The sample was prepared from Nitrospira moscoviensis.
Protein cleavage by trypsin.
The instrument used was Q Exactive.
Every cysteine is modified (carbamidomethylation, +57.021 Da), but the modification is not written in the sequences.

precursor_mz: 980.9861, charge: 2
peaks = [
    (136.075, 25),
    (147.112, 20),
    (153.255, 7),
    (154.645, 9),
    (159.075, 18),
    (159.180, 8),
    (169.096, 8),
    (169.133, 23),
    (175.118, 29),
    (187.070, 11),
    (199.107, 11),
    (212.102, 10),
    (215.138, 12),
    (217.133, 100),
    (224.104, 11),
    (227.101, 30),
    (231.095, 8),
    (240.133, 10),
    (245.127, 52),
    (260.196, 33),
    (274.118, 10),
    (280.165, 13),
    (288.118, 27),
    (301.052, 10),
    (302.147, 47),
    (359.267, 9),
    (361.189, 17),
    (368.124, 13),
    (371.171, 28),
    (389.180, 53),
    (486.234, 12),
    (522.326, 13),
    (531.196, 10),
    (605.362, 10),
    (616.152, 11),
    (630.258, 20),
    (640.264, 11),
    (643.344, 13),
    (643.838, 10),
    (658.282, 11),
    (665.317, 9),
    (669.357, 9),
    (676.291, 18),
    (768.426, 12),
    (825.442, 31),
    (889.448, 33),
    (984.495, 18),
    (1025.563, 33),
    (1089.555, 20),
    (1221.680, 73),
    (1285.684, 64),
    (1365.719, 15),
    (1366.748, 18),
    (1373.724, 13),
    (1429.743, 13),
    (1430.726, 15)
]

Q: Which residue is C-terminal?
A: K, that is, lysine.

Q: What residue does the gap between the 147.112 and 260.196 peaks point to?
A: Gap of 113.084 observed, consistent with residue mass 113.084 for leucine or isoleucine (L/I).

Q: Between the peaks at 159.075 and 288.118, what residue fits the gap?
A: Measured gap 129.043 versus residue mass 129.043: a match to glutamate (E).

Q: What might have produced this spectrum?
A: TGEPFGSPVTVGYM(+15.99)YVLK (0.99)

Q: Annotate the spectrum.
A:
147.11: y1 +K
260.20: y2 +L
359.27: y3 +V
522.33: y4 +Y
669.36: y5 +M(+15.99)
889.45: y7 +GY
1089.56: y9 +TV
1285.68: y11 +PV
643.34: y11^2
1429.74: y13 +GS
159.08: b2 +TG
288.12: b3 +E
676.29: b7
605.36: y5-64
768.43: y6-64
825.44: y7-64
1025.56: y9-64
1221.68: y11-64
658.28: b7-18
302.15: internal PFG
368.12: internal GYM(+15.99)
389.18: internal PFGS
486.23: internal PFGSP
136.08: imm. Y

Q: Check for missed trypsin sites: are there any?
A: No.

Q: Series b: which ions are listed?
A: b2, b3 and b7.

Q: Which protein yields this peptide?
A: DNA-directed RNA polymerase subunit beta (rpoB, A0A0K2GAJ6), residues 1191 to 1208.

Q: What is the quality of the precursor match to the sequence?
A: With a calculated m/z of 980.9899, the error comes to -3.9 ppm.